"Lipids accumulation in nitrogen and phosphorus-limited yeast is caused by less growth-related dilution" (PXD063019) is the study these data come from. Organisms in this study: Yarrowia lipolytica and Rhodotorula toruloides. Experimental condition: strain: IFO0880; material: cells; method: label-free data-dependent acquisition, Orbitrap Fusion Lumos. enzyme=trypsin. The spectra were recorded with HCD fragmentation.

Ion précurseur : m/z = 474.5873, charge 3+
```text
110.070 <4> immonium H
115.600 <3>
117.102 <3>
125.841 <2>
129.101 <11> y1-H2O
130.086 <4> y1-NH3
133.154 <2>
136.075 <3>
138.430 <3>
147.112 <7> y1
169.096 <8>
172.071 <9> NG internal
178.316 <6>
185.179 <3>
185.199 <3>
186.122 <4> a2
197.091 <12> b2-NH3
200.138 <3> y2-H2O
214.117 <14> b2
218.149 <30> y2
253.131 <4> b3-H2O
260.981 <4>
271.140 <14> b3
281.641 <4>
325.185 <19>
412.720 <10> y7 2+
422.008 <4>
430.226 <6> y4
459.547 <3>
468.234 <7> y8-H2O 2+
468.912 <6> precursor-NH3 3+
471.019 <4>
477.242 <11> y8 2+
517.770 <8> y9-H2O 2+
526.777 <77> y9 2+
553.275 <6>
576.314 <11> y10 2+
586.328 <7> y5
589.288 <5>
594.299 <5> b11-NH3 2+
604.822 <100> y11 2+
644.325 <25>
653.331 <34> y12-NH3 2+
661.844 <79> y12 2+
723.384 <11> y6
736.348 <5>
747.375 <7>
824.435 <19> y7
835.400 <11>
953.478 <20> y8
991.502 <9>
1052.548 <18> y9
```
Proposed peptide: VNGVVETHRPDAK (prob. 99%)
Formula: C60H100N20O20; Precursor mass error: -1.5 ppm; Intensity explained: 79%; Bond coverage: 11 of 12; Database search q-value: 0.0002; Order not fixed by the main ion series: P10-D11